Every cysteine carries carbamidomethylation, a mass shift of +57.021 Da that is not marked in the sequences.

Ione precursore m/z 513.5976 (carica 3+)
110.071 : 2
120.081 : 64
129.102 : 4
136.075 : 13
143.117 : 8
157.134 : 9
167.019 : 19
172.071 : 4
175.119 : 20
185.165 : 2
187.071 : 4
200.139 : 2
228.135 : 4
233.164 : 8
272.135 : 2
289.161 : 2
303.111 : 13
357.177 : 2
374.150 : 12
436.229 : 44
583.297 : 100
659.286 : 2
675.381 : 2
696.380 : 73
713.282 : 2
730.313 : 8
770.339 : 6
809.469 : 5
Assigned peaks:
175.119 y1
289.161 y2
436.229 y3
583.297 y4
696.380 y5
809.469 y6
172.071 b2
303.111 b3
374.150 b4
659.286 b7
730.313 b8
272.135 y2-NH3
713.282 b8-NH3
187.071 internal GE
228.135 internal AVG
357.177 internal AVGE
120.081 imm(F)
Candidates:
- NGMAVGEAILFFNR - 0.99
Mods: none; Molecular formula: C69H107N19O19S; Matched intensity: 83%; Bonds covered: 10 of 13; Protein's organism: Pseudomonas putida; Measured neutral mass: 1537.771 Da; Residues whose order the peaks leave open: N1-G2, V5-E7

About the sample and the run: Sample: Pseudomonas putida KT2440. Experimental condition: strain: PaW85 (KT2440 isogenic); material: whole cells; genotype: rluA deletion; medium: M9 glucose + casamino acids; time: mid-log phase. The protein sample was treated with trypsin for digestion. Recorded on LTQ Orbitrap XL.